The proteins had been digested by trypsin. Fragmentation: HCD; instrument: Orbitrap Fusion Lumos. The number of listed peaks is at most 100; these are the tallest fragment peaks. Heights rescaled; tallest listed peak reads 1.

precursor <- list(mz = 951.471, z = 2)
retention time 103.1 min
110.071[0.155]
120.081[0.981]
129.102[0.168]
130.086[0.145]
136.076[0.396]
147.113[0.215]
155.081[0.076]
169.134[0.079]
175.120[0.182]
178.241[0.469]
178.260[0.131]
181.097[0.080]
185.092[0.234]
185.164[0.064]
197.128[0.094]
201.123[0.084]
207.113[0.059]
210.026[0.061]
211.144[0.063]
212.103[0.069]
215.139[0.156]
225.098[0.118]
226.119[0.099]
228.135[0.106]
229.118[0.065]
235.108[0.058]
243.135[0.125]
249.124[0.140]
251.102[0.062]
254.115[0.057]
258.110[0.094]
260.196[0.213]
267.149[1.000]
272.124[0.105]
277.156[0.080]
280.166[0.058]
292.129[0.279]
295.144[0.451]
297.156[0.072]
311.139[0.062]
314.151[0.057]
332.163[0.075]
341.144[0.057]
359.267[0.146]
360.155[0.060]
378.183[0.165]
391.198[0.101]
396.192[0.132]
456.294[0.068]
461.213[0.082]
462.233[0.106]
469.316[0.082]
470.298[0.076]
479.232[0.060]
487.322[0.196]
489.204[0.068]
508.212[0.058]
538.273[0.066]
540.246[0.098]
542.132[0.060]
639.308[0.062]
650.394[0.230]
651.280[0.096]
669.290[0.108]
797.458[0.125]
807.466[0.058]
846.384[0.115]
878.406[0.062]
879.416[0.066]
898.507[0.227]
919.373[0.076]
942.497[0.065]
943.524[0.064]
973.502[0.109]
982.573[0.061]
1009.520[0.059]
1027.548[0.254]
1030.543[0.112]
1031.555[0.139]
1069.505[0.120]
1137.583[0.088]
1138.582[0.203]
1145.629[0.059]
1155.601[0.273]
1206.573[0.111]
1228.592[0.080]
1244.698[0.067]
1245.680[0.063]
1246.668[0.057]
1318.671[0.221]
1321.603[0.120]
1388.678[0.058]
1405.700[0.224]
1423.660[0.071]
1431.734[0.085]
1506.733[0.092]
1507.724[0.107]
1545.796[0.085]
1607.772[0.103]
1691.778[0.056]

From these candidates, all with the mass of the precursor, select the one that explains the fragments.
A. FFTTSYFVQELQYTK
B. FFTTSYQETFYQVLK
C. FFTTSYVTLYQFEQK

The answer is B. Count of matched b and y ions: 8 for A, 15 for B and 8 for C.

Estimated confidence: 0.99
Assignments: 267.15 a(2), 120.08 imm. F, 295.14 b(2), 136.08 imm. Y, 292.13 int(YQ), 1155.60 y(9), 1027.55 y(8), 650.39 y(5), 898.51 y(7), 1405.70 y(11), 1318.67 y(10), 147.11 y(1), 260.20 y(2), 1138.58 y(9)-NH3, 487.32 y(4), 129.10 y(1)-H2O, 378.18 b(3)-H2O, 359.27 y(3), 130.09 y(1)-NH3, 249.12 int(FT), 396.19 b(3), 797.46 y(6), 1507.72 y(12) 13C, 228.14 int(QV), 1607.77 y(13), 391.20 int(YQV), 540.25 int(TFYQ), 258.11 int(QE), 1506.73 y(12), 1137.58 y(9)-H2O, 469.32 y(4)-H2O, 470.30 y(4)-NH3, 311.14 int(FY), 251.10 int(SY), 479.23 b(4)-H2O, 1009.52 y(8)-H2O, 1388.68 y(11)-NH3